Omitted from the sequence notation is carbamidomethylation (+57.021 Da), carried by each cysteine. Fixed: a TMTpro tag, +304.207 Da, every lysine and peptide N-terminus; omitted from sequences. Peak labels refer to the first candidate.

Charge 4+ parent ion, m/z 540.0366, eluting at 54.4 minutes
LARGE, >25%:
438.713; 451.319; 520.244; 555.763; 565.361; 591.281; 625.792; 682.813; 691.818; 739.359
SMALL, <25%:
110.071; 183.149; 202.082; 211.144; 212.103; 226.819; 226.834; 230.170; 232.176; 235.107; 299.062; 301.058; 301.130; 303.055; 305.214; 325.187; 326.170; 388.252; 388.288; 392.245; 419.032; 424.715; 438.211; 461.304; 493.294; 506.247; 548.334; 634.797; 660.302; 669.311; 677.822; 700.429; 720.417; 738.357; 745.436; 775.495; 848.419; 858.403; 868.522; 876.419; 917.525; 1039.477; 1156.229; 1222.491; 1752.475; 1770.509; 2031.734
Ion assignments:
  451.32 y1 +K
  565.36 y2 +N
  775.50 y4 +PL
  388.25 y4++
  392.25 b1 +S
  493.29 b2 +T
  739.36 b4 +MD
  876.42 b5 +H
  438.71 b5++
  1039.48 b6 +Y
  520.24 b6++
  555.76 b7++ +A
  591.28 b8++ +A
  634.80 b9++ +S
  691.82 b10++ +N
  548.33 y2-NH3
  858.40 b5-H2O
  625.79 b9-H2O++
  682.81 b10-H2O++
  848.42 a5
  183.15 internal PL-CO
  202.08 internal SN
  211.14 internal PL
  212.10 internal NP
  235.11 internal YA
  301.13 internal HY
  325.19 internal NPL
  110.07 Imm-H
  305.21 tag ion
Sequence: STMDHYAASNPLNK (99%)
Chemical formula: C81[13C]14H151N21[15N]4O29S; Theoretical neutral mass: 2156.1181 Da; Precursor error: -0.4 ppm; Matched intensity: 84%; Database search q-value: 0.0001; Measured neutral mass: 2156.117 Da; Order not fixed by the main ion series: M3-D4, P11-L12

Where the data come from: The protein sample was treated with trypsin for digestion. Mass spectrometer: Orbitrap Fusion Lumos.